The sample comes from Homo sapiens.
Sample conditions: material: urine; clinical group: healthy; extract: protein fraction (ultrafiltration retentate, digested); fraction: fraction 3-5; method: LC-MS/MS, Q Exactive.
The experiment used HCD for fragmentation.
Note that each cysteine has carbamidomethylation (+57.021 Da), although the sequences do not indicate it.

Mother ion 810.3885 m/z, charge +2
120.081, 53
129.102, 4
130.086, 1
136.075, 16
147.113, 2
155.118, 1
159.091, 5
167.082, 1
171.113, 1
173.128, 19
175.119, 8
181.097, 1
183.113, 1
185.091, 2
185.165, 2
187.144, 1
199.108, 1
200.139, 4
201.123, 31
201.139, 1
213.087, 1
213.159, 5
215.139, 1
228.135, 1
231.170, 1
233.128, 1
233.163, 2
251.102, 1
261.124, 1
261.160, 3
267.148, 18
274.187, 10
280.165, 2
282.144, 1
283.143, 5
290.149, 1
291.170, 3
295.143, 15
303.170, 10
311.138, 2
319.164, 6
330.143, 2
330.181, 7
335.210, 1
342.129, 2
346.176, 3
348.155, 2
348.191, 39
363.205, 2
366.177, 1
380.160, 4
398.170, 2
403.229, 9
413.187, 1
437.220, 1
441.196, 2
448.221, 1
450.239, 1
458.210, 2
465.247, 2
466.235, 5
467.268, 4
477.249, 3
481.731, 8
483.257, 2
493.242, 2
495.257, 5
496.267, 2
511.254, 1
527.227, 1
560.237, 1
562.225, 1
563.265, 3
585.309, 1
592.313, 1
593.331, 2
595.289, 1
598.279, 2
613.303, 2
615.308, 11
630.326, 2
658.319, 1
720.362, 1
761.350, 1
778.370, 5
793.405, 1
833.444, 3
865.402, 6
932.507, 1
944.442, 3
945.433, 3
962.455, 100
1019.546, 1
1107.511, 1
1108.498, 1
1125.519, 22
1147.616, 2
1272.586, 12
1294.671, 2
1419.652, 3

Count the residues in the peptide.
A total of 13 residues.

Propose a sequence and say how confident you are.
SLFFYPSYPDEVR [99%]

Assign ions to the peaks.
y1 at 175.119 | y2 at 274.187 | y3 at 403.229 | y5 at 615.308 | y6 at 778.370 | y7 at 865.402 | y8 at 962.455 | y8^2 at 481.731 | y9 at 1125.519 | y9^2 at 563.265 | y10 at 1272.586 | y11 at 1419.652 | b2 at 201.123 | b3 at 348.191 | b4 at 495.257 | b5 at 658.319 | y5-NH3 at 598.279 | y6-NH3 at 761.350 | y8-H2O at 944.442 | y8-NH3 at 945.433 | y9-H2O at 1107.511 | y9-NH3 at 1108.498 | b2-H2O at 183.113 | b3-H2O at 330.181 | b4-H2O at 477.249 | a2 at 173.128 | a5 at 630.326 | internal-PS-H2O at 167.082 | internal-PS at 185.091 | internal-PD at 213.087 | internal-YP-CO at 233.128 | internal-LF-CO at 233.163 | internal-SY at 251.102 | internal-YP at 261.124 | internal-LF at 261.160 | internal-FF-CO at 267.148 | internal-FY-CO at 283.143 | internal-FF at 295.143 | internal-FY at 311.138 | internal-YPS-H2O at 330.143 | internal-PDE at 342.129 | internal-YPS at 348.155 | internal-PDEV at 441.196 | internal-FFY at 458.210 | internal-PSYPD at 560.237 | imm F at 120.081 | imm Y at 136.075